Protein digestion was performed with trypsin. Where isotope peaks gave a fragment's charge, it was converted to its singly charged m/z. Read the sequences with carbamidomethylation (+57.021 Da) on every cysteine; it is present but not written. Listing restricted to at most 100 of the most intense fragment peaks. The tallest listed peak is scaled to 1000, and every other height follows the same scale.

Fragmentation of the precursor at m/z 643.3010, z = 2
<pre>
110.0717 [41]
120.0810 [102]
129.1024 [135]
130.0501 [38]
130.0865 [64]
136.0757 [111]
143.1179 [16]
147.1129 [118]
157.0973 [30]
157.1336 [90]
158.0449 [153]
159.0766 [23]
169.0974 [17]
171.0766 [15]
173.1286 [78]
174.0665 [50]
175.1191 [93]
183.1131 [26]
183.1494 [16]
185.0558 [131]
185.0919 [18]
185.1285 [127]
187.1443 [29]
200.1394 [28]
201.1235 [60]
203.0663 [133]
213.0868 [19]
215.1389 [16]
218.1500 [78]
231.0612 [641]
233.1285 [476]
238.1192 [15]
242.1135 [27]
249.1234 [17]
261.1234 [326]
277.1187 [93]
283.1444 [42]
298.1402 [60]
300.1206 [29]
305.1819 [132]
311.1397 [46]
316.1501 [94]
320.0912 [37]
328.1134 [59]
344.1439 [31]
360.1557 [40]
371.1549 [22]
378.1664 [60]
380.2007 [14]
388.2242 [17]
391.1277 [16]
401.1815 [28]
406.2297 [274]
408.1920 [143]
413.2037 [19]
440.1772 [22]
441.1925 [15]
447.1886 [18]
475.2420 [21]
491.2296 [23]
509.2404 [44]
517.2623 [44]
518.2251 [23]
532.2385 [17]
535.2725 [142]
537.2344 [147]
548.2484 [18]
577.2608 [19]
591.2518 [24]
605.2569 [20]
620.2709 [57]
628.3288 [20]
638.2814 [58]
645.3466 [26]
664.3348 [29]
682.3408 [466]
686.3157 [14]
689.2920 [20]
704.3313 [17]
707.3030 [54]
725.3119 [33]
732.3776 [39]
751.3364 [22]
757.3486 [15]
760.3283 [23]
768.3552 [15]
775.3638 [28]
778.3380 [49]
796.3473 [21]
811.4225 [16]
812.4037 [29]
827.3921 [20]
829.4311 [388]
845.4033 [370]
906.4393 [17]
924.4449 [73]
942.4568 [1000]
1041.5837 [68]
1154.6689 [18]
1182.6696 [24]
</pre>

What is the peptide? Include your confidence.
N[Deamidated]DIPYFETSAK (high, 99%)

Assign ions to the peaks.
942.4568: y8; 231.0612: b2; 233.1285: internal PY-CO; 682.3408: y6; 845.4033: y7; 261.1234: internal PY; 406.2297: y4; 537.2344: internal PYFE; 408.1920: internal PYF; 535.2725: y5; 129.1024: y1-H2O; 203.0663: a2; 305.1819: y3; 147.1129: y1; 136.0757: imm. Y; 120.0810: imm. F; 316.1501: a3; 277.1187: internal FE; 218.1500: y2; 924.4449: y8-H2O; 130.0865: y1-NH3; 201.1235: y2-NH3; 378.1664: internal FET; 638.2814: internal PYFET; 311.1397: internal YF; 517.2623: y5-H2O; 283.1444: internal YF-CO; 360.1557: internal FET-H2O; 725.3119: internal PYFETS; 344.1439: b3; 664.3348: y6-H2O; 200.1394: y2-H2O; 159.0766: internal SA; 751.3364: b6; 827.3921: y7-H2O; 249.1234: internal FE-CO

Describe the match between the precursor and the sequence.
The error is 0.0 ppm, given a calculated m/z of 643.3010.

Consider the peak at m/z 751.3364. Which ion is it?
Peak at m/z 751.3364, assigned b6: the first 6 residues (NDIPYF), charge 1+.

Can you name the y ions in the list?
y1, y2, y3, y4, y5, y6, y7 and y8.

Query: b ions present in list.
b2, b3 and b6.